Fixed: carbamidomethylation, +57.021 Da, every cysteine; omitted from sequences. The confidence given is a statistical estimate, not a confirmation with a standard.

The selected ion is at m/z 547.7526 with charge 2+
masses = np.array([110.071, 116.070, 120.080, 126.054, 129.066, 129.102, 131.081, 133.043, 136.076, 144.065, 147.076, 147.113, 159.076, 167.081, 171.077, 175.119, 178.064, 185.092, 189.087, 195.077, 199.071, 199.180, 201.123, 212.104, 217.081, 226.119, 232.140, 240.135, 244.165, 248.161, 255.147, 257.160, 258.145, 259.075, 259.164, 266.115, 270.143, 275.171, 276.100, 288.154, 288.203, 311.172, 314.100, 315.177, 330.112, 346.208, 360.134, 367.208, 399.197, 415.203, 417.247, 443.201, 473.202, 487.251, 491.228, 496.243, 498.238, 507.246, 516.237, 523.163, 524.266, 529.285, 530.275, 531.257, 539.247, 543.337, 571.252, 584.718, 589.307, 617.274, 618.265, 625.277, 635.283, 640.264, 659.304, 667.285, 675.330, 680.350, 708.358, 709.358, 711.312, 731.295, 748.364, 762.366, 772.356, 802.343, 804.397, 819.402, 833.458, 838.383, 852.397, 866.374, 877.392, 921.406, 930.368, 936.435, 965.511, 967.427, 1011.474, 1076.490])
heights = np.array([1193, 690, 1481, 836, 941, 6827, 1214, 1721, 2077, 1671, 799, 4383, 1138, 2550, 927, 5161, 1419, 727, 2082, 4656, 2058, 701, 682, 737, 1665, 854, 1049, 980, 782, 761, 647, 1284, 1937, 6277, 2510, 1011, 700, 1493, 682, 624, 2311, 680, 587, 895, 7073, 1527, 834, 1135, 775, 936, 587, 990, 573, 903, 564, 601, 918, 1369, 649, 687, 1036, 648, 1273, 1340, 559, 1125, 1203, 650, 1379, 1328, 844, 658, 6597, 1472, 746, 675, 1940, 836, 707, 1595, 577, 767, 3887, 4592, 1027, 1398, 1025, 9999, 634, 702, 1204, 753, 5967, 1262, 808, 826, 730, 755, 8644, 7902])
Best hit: QM(+15.99)ALECAQK, 99%
Molecular formula: C43H75N13O16S2 | Mass error: +0.9 ppm | Bond coverage: 6 of 8 | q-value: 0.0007 | Measured neutral mass: 1093.491 Da | Order not shown by the fragments: Q1-M2, E5-C6
What each peak is: 129.102 [y1-H2O], 133.043 [imm(C(cam))], 147.113 [y1], 212.104 [b2-CH4SO], 257.160 [y2-H2O], 258.145 [y2-NH3], 259.075 [b2-NH3], 275.171 [y2], 276.100 [b2], 330.112 [b3-NH3], 346.208 [y3], 360.134 [internal CAQ], 571.252 [b5-H2O], 617.274 [y5-H2O], 635.283 [y5], 748.364 [y6], 819.402 [y7]
Apparently also in the isolation window: DTDSEEEIR (2+), giving 175.119 [y1], 217.081 [b2], 288.203 [y2], 417.247 [y3], 675.330 [y5], 762.366 [y6], 877.392 [y7]

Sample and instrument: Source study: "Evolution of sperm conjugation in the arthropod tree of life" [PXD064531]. The sample: organism: Cuerna striata; material: spermatostyles (pooled from several males); extract: SDS-PAGE gel slice, in-gel tryptic digest; fraction: gel slice 4. Digestion of the proteins employed trypsin. Mass spectrometer: Orbitrap Fusion Lumos.